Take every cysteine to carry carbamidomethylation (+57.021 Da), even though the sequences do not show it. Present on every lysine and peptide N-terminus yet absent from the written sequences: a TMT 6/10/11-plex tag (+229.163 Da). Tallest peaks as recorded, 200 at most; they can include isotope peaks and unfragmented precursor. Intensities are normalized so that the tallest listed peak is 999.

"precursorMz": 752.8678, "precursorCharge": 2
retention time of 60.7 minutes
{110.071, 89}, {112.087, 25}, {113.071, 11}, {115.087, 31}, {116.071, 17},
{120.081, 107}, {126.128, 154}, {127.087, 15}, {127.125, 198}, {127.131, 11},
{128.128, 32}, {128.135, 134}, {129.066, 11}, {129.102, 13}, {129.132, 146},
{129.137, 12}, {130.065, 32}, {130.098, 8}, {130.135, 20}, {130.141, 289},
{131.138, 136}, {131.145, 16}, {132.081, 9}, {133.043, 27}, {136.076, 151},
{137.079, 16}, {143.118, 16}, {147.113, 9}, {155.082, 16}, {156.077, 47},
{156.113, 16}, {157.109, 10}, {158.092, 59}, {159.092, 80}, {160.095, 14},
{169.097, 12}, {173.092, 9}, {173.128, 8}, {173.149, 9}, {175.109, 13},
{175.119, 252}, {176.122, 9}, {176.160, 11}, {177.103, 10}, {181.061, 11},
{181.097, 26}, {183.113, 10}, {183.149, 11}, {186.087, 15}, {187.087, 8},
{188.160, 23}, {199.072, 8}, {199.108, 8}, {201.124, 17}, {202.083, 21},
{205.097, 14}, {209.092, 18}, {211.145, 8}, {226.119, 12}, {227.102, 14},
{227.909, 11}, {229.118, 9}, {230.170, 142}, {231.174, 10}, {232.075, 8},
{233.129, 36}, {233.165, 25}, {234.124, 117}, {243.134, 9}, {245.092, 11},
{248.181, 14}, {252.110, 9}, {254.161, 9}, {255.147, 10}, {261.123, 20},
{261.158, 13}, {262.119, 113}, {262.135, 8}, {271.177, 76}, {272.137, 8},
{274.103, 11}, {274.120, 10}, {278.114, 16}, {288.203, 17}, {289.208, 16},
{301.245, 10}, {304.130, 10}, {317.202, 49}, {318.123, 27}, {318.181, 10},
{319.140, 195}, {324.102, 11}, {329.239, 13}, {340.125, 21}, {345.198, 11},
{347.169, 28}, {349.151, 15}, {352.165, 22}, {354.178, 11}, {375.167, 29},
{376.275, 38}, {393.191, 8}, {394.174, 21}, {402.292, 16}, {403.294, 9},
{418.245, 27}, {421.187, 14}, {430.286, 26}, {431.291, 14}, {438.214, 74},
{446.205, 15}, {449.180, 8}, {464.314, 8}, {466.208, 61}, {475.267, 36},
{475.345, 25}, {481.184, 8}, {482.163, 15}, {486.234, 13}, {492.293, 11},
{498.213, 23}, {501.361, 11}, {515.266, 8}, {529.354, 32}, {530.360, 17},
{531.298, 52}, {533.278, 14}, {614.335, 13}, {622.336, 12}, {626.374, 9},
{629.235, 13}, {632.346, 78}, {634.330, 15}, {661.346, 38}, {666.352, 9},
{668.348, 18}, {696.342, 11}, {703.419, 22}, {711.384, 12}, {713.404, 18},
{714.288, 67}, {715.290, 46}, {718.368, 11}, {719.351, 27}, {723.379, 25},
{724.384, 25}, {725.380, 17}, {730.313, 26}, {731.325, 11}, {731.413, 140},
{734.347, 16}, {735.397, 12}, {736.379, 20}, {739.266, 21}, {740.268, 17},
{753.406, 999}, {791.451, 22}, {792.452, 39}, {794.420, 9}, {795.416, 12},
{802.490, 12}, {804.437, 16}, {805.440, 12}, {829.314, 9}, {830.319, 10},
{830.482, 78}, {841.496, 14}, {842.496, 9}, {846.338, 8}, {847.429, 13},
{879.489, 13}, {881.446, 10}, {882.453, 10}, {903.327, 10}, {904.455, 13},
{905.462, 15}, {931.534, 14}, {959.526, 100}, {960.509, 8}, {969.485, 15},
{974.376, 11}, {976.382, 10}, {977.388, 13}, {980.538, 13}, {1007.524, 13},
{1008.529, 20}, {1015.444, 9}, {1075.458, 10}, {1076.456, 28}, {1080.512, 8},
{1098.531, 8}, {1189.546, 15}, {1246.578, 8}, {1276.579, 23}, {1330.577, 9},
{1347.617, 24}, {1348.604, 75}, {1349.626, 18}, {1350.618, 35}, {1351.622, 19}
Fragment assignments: 175.12 -> y1, 498.21 -> y3, 714.29 -> y5, 829.31 -> y6, 976.38 -> y7, 1075.46 -> y8, 317.20 -> b1, 430.29 -> b2, 529.35 -> b3, 791.45 -> b5, 1007.52 -> b7, 157.11 -> y1-18, 158.09 -> y1-17, 318.12 -> y2-17, 481.18 -> y3-17, 402.29 -> a2, 501.36 -> a3, 112.09 -> immonium R-17, 120.08 -> immonium F, 133.04 -> immonium C(cam), 136.08 -> immonium Y, 230.17 -> cleaved tag, 126.13 -> reporter ion, 127.13 -> reporter ion, 127.13 -> reporter ion, 128.13 -> reporter ion, 128.14 -> reporter ion, 129.13 -> reporter ion, 129.14 -> reporter ion, 130.14 -> reporter ion, 130.14 -> reporter ion, 131.14 -> reporter ion, 131.15 -> reporter ion, 137.08 -> immonium Y M+1, 176.12 -> y1 M+1, 231.17 -> cleaved tag M+1, 403.29 -> a2 M+1, 431.29 -> b2 M+1, 530.36 -> b3 M+1, 715.29 -> y5 M+1, 830.32 -> y6 M+1
Top candidate: SIVFDSEYCR
How sure: 99%
Chemical formula: C63[13C]4H102N15[15N]O21S
Calculated monoisotopic mass: 1503.7231 Da
Error: -1.3 ppm
Intensity explained: 34%
Backbone bonds with an ion: 7 of 9
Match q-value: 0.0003
From protein: Retrotransposon-derived protein PEG10 (PEG10, Q86TG7)
Protein positions: 462-471
Taxon: Homo sapiens
Order not shown by the fragments: S6-E7, Y8-C9

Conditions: Sample: Homo sapiens. Experimental condition: strain: HEK293; material: cell lysate; treatment: anti-myc co-immunoprecipitation (PMP22 bait); extract: anti-myc immunoprecipitate; method: TMT 6-plex, MudPIT LC-MS/MS. Digested with trypsin. Peptide fragmentation: HCD.